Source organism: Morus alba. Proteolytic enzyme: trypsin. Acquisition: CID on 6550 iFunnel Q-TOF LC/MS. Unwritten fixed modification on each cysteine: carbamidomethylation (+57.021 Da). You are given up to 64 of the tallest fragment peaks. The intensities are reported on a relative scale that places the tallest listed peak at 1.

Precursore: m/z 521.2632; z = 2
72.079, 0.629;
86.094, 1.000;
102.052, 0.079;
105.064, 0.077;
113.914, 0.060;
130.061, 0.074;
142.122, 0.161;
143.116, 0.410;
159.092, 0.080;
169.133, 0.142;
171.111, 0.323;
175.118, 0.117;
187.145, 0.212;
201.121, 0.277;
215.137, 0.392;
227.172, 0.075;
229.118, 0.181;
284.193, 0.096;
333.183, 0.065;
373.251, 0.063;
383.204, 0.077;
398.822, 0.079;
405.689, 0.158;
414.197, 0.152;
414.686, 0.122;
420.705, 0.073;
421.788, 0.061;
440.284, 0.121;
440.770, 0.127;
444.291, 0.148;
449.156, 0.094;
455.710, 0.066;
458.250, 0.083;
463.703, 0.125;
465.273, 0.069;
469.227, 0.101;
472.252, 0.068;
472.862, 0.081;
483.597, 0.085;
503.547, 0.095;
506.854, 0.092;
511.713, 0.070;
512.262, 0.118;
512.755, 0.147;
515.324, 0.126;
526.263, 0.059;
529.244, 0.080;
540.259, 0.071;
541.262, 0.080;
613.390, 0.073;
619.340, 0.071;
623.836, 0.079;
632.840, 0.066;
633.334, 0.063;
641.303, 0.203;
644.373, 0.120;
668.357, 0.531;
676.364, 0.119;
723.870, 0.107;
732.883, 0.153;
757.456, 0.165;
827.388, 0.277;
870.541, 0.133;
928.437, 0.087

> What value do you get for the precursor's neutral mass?
It comes to 1040.512 Da, via (m/z − 1.00728) × 2.

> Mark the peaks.
86.094 imm. L/I, 159.092 imm. W, 175.118 y1, 187.145 a2, 215.137 b2, 383.204 b3-H2O, 405.689 y6-NH3^2+, 414.197 y6^2+, 455.710 y7-H2O^2+, 469.227 y3, 512.262 parent-H2O^2+, 512.755 parent-NH3^2+, 540.259 y4, 641.303 y5, 827.388 y6, 928.437 y7

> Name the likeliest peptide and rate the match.
LTWTAMYR 0.99

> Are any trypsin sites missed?
No.

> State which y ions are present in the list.
y1, y3, y4, y5, y6 and y7.

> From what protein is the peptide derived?
Large ribosomal subunit protein eL24 (L484_010561, W9SJ04, Morus notabilis), residues 116 to 123 (not unique: other genes encoding it, 1).

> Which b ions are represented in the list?
b2.